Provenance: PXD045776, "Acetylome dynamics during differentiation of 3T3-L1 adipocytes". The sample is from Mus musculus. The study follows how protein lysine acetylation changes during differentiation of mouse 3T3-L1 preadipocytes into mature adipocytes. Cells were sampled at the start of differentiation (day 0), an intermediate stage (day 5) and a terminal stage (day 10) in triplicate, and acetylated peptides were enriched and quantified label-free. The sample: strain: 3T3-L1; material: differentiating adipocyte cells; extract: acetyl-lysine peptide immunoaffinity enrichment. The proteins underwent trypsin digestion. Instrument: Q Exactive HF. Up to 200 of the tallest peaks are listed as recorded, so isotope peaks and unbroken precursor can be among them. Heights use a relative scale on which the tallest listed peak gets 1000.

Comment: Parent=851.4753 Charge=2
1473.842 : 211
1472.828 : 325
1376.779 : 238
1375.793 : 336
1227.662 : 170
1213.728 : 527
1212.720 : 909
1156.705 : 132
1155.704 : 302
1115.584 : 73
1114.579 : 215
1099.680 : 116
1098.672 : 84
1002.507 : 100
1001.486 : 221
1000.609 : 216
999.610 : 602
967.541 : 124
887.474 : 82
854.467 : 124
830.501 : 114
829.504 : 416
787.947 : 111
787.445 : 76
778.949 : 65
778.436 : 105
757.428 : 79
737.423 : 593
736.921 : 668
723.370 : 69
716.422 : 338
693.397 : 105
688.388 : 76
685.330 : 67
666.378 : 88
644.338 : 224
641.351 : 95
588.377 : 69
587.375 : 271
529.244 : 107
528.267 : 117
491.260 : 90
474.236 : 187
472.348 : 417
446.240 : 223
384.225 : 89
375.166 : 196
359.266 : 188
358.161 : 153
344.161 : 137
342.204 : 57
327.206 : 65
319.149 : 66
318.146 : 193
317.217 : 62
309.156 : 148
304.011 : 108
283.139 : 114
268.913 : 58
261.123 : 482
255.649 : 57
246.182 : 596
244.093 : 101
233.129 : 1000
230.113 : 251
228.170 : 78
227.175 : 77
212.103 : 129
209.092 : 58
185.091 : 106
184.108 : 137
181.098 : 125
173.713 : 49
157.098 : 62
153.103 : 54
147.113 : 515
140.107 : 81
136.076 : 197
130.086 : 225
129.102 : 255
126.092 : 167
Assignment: GATPYGGVK(+42.01)LEDLIVK [very high, 99%]
Monoisotopic mass: 1700.9349 Da | Precursor error: +0.7 ppm | Explained intensity: 78% | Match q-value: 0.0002 | Species: Mus musculus | Measured neutral mass: 1700.936 Da
Assignments:
  126.092 imm(K(ac)-NH3)
  129.102 y1-H2O
  130.086 y1-NH3
  136.076 imm(Y)
  147.113 y1
  157.098 int. GV
  212.103 b3-H2O
  227.175 int. LI
  228.170 y2-H2O
  230.113 b3
  233.129 int. PY-CO
  246.182 y2
  261.123 int. PY
  309.156 b4-H2O
  318.146 int. PYG
  319.149 int. PYG 13C
  327.206 int. GVK(+42.01)
  342.204 int. DLI
  358.161 int. LED
  359.266 y3
  375.166 int. PYGG
  384.225 int. GGVK(+42.01)
  472.348 y4
  474.236 int. PYGGV
  528.267 int. K(+42.01)LED
  529.244 b6-H2O
  587.375 y5
  588.377 y5 13C
  644.338 int. PYGGVK(+42.01)
  685.330 b8-H2O
  688.388 y12++
  716.422 y6
  736.921 y13++
  737.423 y13++ 13C
  787.445 y14++
  787.947 y14++ 13C
  829.504 y7
  830.501 y7 13C
  999.610 y8
  1000.609 y8 13C
  1098.672 y9
  1155.704 y10
  1156.705 y10 13C
  1212.720 y11
  1213.728 y11 13C
  1375.793 y12
  1472.828 y13
  1473.842 y13 13C